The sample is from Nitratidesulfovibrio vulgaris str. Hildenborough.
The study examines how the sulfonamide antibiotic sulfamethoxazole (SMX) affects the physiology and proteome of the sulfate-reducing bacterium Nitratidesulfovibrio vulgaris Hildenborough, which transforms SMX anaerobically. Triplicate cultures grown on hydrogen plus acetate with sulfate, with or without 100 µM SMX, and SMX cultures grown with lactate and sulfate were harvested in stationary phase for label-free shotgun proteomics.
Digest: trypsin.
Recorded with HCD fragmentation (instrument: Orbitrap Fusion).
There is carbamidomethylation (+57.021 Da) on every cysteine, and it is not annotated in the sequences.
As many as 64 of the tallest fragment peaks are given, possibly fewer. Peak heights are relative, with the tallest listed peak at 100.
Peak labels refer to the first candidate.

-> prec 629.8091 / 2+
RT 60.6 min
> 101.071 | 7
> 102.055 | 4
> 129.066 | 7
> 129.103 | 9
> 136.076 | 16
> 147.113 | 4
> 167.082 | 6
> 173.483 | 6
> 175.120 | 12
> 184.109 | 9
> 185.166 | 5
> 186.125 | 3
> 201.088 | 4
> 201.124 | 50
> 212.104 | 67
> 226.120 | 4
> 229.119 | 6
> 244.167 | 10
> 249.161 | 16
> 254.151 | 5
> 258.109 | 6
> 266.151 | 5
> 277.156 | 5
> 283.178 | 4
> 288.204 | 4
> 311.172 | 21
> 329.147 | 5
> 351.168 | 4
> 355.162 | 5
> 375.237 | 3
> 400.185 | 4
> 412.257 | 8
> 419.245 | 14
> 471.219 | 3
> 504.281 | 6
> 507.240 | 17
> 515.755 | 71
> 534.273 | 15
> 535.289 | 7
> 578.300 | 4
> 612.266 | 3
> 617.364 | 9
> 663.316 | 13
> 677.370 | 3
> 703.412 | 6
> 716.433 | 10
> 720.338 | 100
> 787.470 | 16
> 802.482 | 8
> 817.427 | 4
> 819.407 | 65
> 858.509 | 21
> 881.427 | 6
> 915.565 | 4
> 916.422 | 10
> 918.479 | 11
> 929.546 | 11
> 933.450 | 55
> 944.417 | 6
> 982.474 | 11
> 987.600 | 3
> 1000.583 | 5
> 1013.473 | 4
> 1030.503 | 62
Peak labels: y6 720.338; y9^2+ 515.755; int. PN 212.104; y7 819.407; y9 1030.503; y8 933.450; a2 201.124; int. PNV 311.172; y9-17^2+ 507.240; y4 534.273; y3 419.245; y5 663.316; y1 175.120; y8-17 916.422; int. PN-28 184.109; b2 229.119; y2 288.204; E immonium 102.055; b6-18 578.300; y9-17 1013.473; int. PNVGED 612.266
Top candidate: DIPNVGEDMLR 99%
Mods: none
Theoretical neutral mass: 1257.6023 Da
Precursor error: +1.0 ppm
Backbone bonds with an ion: 9 of 10
Protein: DNA-directed RNA polymerase subunit beta (rpoB, Q727C7)
Residues: 852-862
Likely interfering peptide: GAEAAAAVLETVR/2 at m/z 629.34, with b2 129.066; b3 258.109; b4 329.147; y3 375.237; b5 400.185; b6 471.219; y4 504.281; y5 617.364; y6 716.433; y7 787.470; y8 858.509; y9 929.546; y10 1000.583